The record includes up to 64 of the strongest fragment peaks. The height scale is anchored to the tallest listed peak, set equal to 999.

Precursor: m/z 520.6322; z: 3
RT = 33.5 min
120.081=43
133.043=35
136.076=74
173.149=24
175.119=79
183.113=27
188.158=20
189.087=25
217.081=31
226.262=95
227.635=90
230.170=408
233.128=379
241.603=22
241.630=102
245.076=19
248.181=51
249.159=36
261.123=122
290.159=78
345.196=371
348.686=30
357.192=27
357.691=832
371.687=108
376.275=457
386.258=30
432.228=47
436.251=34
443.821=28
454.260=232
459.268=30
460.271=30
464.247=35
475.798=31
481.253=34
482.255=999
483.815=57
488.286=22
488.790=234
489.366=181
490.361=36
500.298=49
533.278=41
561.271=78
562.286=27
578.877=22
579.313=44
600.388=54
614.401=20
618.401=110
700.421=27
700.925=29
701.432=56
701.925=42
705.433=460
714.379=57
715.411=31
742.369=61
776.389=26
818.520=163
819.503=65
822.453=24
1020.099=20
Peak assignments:
  376.275 y1 +K[TMT6plex]
  489.366 y2 +I
  618.401 y3 +E
  705.433 y4 +S
  818.520 y5 +I
  345.196 b1 +[TMT6plex]-D
  482.255 b2 +H
  241.630 b2^2
  579.313 b3 +P
  290.159 b3^2
  742.369 b4 +Y
  371.687 b4^2
  600.388 y3-18
  464.247 b2-18
  454.260 a2
  714.379 a4
  189.087 internal SE-28
  217.081 internal SE
  233.128 internal PY-28
  261.123 internal PY
  136.076 imm Y
  230.170 tag ion
Candidate: [TMT6plex]-DHPYISEIK[TMT6plex]
Probability: 99%
Also possible: none found
PTMs: a TMT 6/10/11-plex tag on the N-terminus and a TMT 6/10/11-plex tag on K9
Calculated mass: 1558.8761 Da
Error: -0.8 ppm
Explained intensity: 64%
Cleavages seen: 8 of 8
Species: Homo sapiens
Precursor neutral mass: 1558.875 Da

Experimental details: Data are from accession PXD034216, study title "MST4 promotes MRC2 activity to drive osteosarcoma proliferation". The analysed material came from Homo sapiens. Recorded for this sample: strain: SaOS-2; material: osteosarcoma cells; tmt mix: MST4 overexpression and empty vector control, three replicates each. Enzymatic digestion was performed using trypsin. Measured on Orbitrap Fusion (HCD).